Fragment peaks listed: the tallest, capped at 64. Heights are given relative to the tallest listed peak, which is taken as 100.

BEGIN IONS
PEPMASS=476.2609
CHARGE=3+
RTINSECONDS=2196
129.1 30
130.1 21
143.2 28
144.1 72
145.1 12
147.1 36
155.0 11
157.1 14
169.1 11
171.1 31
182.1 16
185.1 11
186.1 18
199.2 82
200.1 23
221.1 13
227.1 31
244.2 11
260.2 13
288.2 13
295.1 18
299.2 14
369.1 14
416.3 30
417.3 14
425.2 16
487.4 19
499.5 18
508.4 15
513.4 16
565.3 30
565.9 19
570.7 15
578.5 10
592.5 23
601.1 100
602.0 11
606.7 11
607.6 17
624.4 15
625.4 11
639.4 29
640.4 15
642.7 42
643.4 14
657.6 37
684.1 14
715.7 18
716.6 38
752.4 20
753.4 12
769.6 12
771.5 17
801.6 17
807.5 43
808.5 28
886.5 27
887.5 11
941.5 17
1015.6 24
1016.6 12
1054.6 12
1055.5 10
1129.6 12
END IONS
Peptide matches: {"ILANEDFHNLIK": "99%"}
PTMs: none; Molecular formula: C65H103N17O19; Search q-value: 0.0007; Protein match: Short-chain dehydrogenase/reductase SDR (Ccel_2618, B8I6V4); Location: 201-212; Species: Ruminiclostridium cellulolyticum; Peptide ends: one end was not made by the enzyme
Peak assignments: 147.1 y1, 260.2 y2, 487.4 y4, 624.4 y5, 771.5 y6, 886.5 y7, 1015.6 y8, 508.4 y8++, 1129.6 y9, 565.3 y9++, 601.1 y10++, 657.6 y11++, 227.1 b2, 1054.6 b9, 129.1 y1-H2O, 199.2 a2, 887.5 y7 13C, 1016.6 y8 13C, 1055.5 b9 13C

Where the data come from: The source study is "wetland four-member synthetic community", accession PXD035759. Recorded for this sample: organism: Ruminiclostridium cellulolyticum + Desulfovibrio vulgaris + Methanospirillum hungatei + Methanosaeta concilii; strain: H10 + Hildenborough + JF-1 + GP6; material: cells (quad-culture cell pellet); medium: modified VM medium with 10 g/L cellulose. Digestion was done with trypsin. For these measurements the instrument was LTQ Orbitrap Elite and fragmentation was done by HCD. Low-resolution MS/MS; allow 0.5 m/z on fragment masses.